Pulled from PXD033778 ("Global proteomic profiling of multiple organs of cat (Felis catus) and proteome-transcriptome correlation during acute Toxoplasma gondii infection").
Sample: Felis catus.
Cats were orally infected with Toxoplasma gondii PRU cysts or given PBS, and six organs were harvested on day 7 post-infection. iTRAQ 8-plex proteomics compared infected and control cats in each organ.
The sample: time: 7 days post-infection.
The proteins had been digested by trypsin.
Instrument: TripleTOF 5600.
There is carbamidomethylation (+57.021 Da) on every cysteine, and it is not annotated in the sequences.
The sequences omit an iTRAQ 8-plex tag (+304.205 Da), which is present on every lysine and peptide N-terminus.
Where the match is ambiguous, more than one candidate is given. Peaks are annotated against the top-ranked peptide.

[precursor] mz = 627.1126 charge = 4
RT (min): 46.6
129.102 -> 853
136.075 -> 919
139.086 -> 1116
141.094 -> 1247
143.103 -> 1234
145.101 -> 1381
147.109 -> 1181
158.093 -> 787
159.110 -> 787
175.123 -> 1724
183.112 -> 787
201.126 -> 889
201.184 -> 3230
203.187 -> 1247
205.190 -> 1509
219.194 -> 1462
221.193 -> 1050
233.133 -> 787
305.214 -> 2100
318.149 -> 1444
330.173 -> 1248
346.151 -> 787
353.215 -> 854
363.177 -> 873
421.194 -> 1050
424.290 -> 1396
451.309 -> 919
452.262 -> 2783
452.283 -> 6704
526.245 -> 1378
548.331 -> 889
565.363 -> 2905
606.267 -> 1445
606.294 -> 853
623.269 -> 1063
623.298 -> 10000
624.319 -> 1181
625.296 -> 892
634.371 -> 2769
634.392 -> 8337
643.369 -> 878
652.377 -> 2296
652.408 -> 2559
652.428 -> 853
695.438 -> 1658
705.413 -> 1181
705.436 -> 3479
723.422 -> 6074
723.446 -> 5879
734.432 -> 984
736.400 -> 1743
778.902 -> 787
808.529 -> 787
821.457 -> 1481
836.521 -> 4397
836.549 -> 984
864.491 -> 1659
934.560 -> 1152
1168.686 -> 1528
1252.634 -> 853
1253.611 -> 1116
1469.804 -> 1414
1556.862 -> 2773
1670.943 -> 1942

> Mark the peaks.
y3+ +GMR = 363.177; y4+ +Y = 526.245; y5+ +P = 623.298; y7+ +KI = 1168.686; y10+ +SVD = 1469.804; y11+ +S = 1556.862; b1+ +F = 452.283; b2+ +L = 565.363; b3+ +S = 652.408; b4+ +A = 723.446; b5+ +I = 836.521; y1-NH3+ = 158.093; y3-NH3+ = 346.151; y5-NH3+ = 606.267; b3-H2O+ = 634.392; b4-H2O+ = 705.413; a1+ = 424.290; a4+ = 695.438; a5+ = 808.529; int. LS-H2O = 183.112; int. LS = 201.126; int. SVDK = 734.432; Imm-Y = 136.075; whole tag = 305.214

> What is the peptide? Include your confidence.
FLSAIISSVDKIPYGMR (confidence 0.99)

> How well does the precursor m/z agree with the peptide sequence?
Calculation gives m/z 627.1144, hence an error of -2.9 ppm.

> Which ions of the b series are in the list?
b1, b2, b3, b4 and b5.

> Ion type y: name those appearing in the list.
y3, y4, y5, y7, y10 and y11.

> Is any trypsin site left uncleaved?
After K11; 1 in total.